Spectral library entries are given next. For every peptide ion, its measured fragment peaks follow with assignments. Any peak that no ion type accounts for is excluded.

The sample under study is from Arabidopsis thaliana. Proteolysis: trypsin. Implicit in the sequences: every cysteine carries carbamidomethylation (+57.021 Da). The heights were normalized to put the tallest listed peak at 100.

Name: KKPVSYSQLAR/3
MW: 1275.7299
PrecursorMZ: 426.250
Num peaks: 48
158.09 5 y1-NH3
169.13 19 PV-CO internal
175.12 29 y1
187.11 2 VS internal
197.13 14 PV internal
216.10 13 SQ internal
223.11 24 SY-CO internal
229.13 7 y2-NH3
240.17 6 b2-NH3
246.16 30 y2
251.10 8 SY internal
257.20 9 b2
266.15 3 PVS-H2O internal
279.16 7 y5-NH3²⁺
284.16 12 PVS internal
287.67 4 y5²⁺
325.22 2 KPV internal
342.21 4 y3-NH3
343.70 2 b6-NH3²⁺
352.21 2 b6²⁺
359.24 65 y3
369.20 2 y6²⁺
386.72 2 b7-H2O²⁺
395.73 3 b7²⁺
420.58 3 precursor-NH3³⁺
420.91 4 precursor-NH3³⁺ iso1
447.22 3 PVSY internal
453.32 4 b4
469.29 6 y4-H2O
470.27 26 y4-NH3
487.30 53 y4
507.29 3 b9-H2O²⁺
510.78 3 y9²⁺
522.34 2 b5-H2O
523.33 5 b5-NH3
534.26 3 PVSYS internal
540.35 11 b5
556.32 6 y5-H2O
557.30 22 y5-NH3
574.33 100 y5
686.39 2 b6-NH3
703.41 5 b6
719.38 2 y6-H2O
737.39 18 y6
806.41 7 y7-H2O
824.42 15 y7
918.50 3 b8
923.49 2 y8
P(correct): 99%